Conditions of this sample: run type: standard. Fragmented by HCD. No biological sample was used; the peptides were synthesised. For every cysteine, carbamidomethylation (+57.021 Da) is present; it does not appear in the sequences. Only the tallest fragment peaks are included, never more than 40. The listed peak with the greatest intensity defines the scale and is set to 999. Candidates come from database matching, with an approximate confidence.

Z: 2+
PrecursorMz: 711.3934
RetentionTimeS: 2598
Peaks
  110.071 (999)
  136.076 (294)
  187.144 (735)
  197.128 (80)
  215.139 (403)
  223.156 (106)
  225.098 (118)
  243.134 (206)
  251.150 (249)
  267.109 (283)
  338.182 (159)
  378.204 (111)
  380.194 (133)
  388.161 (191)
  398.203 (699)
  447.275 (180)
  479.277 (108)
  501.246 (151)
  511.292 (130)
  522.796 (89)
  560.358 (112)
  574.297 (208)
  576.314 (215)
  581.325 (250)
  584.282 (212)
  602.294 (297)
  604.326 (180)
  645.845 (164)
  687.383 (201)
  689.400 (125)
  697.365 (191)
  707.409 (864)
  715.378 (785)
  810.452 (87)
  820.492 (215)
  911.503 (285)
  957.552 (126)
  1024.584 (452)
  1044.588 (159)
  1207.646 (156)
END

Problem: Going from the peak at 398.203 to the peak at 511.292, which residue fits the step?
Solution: The interval measures 113.089 and matches leucine or isoleucine (L/I), residue mass 113.084.

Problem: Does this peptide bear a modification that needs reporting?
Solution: No.

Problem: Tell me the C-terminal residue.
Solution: L/I, leucine or isoleucine.

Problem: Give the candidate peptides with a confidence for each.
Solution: {"TLYSHLPVIHEL": "99%"}

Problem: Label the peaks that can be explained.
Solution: y3 +HEL (398.203); y4 +I (511.292); y6 +PV (707.409); y7 +L (820.492); y8 +H (957.552); y8 2+ (479.277); y9 +S (1044.588); y9 2+ (522.796); y10 +Y (1207.646); y10 2+ (604.326); b2 +TL (215.139); b3 +Y (378.204); b5 +SH (602.294); b6 +L (715.378); b8 +PV (911.503); b9 +I (1024.584); b10 2+ +H (581.325); b11 2+ +E (645.845); y2-H2O (243.134); y3-H2O (380.194); y6-H2O (689.400); b2-H2O (197.128); b5-H2O (584.282); b6-H2O (697.365); a2 (187.144); a5 (574.297); a6 (687.383); int(HL-CO) (223.156); int(SH) (225.098); int(HL) (251.150); int(HE) (267.109); int(SHL) (338.182); int(YSH) (388.161); int(HLPV) (447.275); int(LYSH) (501.246); int(PVIHE) (576.314); H immonium (110.071); Y immonium (136.076)

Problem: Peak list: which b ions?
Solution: b2, b3, b5, b6, b8, b9, b10 and b11.